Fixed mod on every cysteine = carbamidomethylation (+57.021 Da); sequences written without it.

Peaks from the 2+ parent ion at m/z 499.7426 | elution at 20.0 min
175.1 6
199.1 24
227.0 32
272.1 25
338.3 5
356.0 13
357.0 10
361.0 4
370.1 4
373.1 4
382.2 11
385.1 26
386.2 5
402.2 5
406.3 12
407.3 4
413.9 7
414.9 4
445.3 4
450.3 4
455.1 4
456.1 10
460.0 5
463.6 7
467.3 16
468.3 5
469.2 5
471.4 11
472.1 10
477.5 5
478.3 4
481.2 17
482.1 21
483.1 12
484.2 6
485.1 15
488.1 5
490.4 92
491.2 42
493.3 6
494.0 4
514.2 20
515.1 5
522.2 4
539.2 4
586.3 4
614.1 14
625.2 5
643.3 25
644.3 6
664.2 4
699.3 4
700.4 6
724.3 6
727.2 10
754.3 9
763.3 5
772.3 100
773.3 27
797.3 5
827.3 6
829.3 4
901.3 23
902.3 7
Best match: PEEEEIPR (0.99)
Modifications: none; Formula: C42H67N11O17; Theoretical neutral mass: 997.4716 Da; Mass error: -1.0 ppm; Intensity explained: 60%; Bond coverage: 7 of 7; Neutral mass: 997.471 Da; Specificity: one end was not made by the enzyme; Order not shown by the fragments: none
Peak labels: y6 (772.3), precursor-H2O 2+ (490.4), b2 (227.0), y6 M+1 (773.3), y3 (385.1), y5 (643.3), y2 (272.1), a2 (199.1), y7 (901.3), y4 (514.2), b4 (485.1), b5 (614.1), b3 (356.0), b6 (727.2), y6-H2O (754.3), y7 M+1 (902.3), y5 M+1 (644.3), y1 (175.1), y5-H2O (625.2), y4 M+1 (515.1), y3 M+1 (386.2)

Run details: Conditions of this sample: run type: standard; material: synthetic tryptic peptide pool. Instrument: Orbitrap Fusion ETD (fragmentation by CID). MS2 resolution: low (0.5 m/z tolerance). These are synthetic peptides, not a digest.